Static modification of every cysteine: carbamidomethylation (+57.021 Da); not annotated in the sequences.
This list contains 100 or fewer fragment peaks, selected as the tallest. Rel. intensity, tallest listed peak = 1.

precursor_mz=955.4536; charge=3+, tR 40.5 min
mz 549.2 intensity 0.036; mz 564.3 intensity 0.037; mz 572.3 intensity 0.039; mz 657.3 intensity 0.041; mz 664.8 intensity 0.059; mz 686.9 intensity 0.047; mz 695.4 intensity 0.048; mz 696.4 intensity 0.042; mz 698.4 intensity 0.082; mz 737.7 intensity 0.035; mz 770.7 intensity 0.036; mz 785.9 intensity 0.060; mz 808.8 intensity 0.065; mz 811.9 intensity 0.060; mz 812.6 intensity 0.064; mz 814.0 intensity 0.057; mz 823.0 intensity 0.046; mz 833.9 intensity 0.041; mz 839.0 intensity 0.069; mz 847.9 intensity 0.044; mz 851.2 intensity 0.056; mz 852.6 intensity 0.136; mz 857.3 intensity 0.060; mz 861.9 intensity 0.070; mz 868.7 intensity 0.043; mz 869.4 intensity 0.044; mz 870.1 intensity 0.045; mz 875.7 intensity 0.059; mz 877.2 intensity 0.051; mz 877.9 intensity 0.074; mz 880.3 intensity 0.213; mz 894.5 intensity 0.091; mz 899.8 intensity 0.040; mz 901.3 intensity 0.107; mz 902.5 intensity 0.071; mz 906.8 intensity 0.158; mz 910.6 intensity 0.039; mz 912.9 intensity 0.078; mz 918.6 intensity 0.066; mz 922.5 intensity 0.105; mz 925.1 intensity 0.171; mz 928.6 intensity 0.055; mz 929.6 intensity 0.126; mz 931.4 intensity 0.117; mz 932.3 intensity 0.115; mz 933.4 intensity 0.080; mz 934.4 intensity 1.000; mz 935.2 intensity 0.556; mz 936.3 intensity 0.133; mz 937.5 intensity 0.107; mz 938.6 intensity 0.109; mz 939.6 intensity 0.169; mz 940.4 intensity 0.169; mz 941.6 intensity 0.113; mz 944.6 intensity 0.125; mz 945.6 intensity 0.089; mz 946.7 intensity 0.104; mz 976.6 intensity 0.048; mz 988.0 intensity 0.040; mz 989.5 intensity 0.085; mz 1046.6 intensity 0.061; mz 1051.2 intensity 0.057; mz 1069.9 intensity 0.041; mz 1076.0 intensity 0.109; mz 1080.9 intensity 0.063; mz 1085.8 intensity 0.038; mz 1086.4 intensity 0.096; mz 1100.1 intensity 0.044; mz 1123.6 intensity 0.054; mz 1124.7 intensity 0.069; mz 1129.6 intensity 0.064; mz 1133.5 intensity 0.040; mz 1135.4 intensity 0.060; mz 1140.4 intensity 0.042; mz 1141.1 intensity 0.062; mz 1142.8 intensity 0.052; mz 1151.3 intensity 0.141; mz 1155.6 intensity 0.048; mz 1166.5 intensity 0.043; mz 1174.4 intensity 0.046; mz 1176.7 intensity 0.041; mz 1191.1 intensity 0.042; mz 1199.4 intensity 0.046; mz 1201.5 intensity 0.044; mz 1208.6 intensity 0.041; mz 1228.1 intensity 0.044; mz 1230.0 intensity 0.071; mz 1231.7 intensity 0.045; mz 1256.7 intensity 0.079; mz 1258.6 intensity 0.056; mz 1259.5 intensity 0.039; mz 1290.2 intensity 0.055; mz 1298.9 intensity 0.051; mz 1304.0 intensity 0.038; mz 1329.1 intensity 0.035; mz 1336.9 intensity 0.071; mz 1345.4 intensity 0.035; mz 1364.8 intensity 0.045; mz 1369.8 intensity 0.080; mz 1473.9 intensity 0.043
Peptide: LRSDILSFNQM[+15.9949]SEKFNQDMCLSGK
Chance of being right: 0.90
PTMs: oxidation on M11
Elemental formula: C120H194N34O41S3
Monoisotopic mass: 2863.3303 Da
Intensity explained: 8%
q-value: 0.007
Measured neutral mass: 2863.339 Da
Assignments:
564.3	y5
695.4	y6
698.4	b6
906.8	b15^2+ or b23^3+
938.6	y8
1046.6	b9
1151.3	b19^2+
1199.4	y10

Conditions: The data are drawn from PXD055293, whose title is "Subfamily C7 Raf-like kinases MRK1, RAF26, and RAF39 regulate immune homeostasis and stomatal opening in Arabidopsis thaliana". Material from Arabidopsis thaliana was analysed. Peptides were produced with trypsin as the protease. Acquired on Orbitrap Fusion. The fragment scans are low resolution (about ±0.5 m/z).